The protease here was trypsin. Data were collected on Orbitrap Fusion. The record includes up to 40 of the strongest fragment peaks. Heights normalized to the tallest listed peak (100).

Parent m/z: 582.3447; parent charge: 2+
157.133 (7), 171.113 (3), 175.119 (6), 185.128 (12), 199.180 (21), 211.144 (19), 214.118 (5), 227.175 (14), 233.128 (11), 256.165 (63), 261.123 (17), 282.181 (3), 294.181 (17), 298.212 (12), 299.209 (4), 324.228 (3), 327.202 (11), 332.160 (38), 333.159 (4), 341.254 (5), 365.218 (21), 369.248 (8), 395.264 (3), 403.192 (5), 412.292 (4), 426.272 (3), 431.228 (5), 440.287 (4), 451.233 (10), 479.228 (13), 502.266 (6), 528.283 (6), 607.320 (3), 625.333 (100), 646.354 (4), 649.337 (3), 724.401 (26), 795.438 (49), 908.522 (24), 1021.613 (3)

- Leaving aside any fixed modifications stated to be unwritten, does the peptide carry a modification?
  None to report.

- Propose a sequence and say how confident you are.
  AALLAVPYAFK, 99%

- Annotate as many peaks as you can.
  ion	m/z
y2	294.18
y3	365.22
y4	528.28
y5	625.33
y6	724.40
y7	795.44
y8	908.52
y9	1021.61
b3	256.17
b4	369.25
b5	440.29
a4	341.25
a5	412.29
int(AL-CO)	157.13
int(AV)	171.11
int(AL)	185.13
int(LL-CO)	199.18
int(LL)	227.18
int(PY-CO)	233.13
int(PY)	261.12
int(ALL)	298.21
int(PYA)	332.16
int(AVPY)	431.23
int(PYAF)	479.23

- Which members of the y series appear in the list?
  y2, y3, y4, y5, y6, y7, y8 and y9.